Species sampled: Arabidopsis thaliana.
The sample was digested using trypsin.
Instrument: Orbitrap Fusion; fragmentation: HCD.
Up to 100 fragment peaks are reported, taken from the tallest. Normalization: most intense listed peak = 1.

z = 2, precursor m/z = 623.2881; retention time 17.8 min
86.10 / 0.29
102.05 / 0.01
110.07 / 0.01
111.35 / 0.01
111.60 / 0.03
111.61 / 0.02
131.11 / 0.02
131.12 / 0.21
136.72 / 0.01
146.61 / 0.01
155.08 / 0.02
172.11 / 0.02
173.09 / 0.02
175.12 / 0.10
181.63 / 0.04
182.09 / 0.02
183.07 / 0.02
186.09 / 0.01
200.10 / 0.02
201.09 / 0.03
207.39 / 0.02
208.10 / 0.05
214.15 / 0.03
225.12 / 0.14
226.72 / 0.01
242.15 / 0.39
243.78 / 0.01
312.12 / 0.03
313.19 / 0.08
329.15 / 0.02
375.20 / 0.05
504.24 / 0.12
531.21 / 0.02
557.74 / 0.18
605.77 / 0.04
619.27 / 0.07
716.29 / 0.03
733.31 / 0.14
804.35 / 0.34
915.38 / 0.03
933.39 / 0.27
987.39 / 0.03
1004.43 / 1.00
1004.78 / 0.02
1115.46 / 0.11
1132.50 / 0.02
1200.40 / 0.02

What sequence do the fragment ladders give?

Neutral precursor mass: 1244.562 Da, from m/z 623.2881 at charge 2+.

Reading the y ions from the C-terminus, with water plus a proton (19.018) as the start:
y1 175.12: +156.10 = R
y3 375.20: +200.08 = a gap that fits A + E, or C + P (order open)
y4 504.24: +129.04 = E
y5 619.27: +115.03 = D
y6 733.31: +114.04 = N
y7 804.35: +71.04 = A
y8 933.39: +129.04 = E
y9 1004.43: +71.04 = A
MH+ exceeds the last y ion by 241.14, corresponding to a gap that fits L/I + Q (order open)

b series, read from the N-terminus, starting from a proton (1.007):
b2 242.15: +241.14 = a gap that fits L/I + Q (order open)
b3 313.19: +71.04 = A

Sequence with mass gaps: (241.14 Da)AEANDE(200.08 Da)R.

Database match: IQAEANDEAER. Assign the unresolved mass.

241.14 = IQ (calculated 241.143)
200.08 = AE (calculated 200.080)
Calculated mass 1244.563 Da; observed 1244.562 Da.

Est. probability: 0.99
Matched peaks: 175.12 -> y1, 375.20 -> y3, 504.24 -> y4, 619.27 -> y5, 733.31 -> y6, 804.35 -> y7, 933.39 -> y8, 1004.43 -> y9, 242.15 -> b2, 313.19 -> b3, 716.29 -> y6-17, 915.38 -> y8-18, 987.39 -> y9-17, 1115.46 -> y10-17, 557.74 -> y10-18^2+, 225.12 -> b2-17, 214.15 -> a2, 172.11 -> internal QA-28, 173.09 -> internal AE-28, 183.07 -> internal AE-18, 186.09 -> internal AN, 200.10 -> internal QA, 201.09 -> internal AE, 329.15 -> internal QAE, 86.10 -> imm. L/I, 102.05 -> imm. E